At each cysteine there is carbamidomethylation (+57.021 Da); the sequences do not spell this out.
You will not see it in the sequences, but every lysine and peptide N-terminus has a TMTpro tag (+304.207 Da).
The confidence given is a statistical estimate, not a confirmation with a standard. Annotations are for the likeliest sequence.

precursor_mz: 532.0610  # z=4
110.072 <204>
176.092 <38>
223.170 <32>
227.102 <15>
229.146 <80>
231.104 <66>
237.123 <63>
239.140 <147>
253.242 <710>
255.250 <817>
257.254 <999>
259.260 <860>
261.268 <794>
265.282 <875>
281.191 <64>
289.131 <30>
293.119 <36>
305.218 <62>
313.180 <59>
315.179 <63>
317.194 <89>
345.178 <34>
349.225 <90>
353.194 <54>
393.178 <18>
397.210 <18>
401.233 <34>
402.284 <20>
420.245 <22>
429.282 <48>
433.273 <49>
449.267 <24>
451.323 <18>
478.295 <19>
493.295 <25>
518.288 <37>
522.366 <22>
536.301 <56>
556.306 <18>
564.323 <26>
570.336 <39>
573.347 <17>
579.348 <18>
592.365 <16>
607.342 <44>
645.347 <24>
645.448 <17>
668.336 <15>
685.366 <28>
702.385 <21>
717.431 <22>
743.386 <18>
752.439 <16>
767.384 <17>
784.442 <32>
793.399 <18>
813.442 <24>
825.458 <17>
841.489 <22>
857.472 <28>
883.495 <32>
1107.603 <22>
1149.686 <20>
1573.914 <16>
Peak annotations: y4 (573.347), y5 (702.385), y6(2+) (401.233), b2 (449.267), b3 (536.301), b4 (607.342), b6 (793.399), y5-17 (685.366), y6-17 (784.442), y7-17 (883.495), b3-18 (518.288)
Match: GSSAADKVVEEIRR
Certainty: 90%
Close rivals: -
Molecular formula: C78[13C]14H159N23[15N]4O29
Precursor mass error: +0.0 ppm
Share of listed intensity explained: 5%
Precursor neutral mass: 2124.215 Da
Residues whose order the peaks leave open: G1-S2, A5-D6, K7-V8, E11-R14

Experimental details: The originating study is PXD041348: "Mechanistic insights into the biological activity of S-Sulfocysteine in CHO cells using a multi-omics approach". The sample comes from Cricetulus griseus. The sample: run type: fraction series; strain: CHO-K1 GS; material: cells; extract: tryptic peptides, high pH reversed-phase fraction; fraction: fraction 3. The sample was digested using trypsin. The mass spectrometer was timsTOF Pro.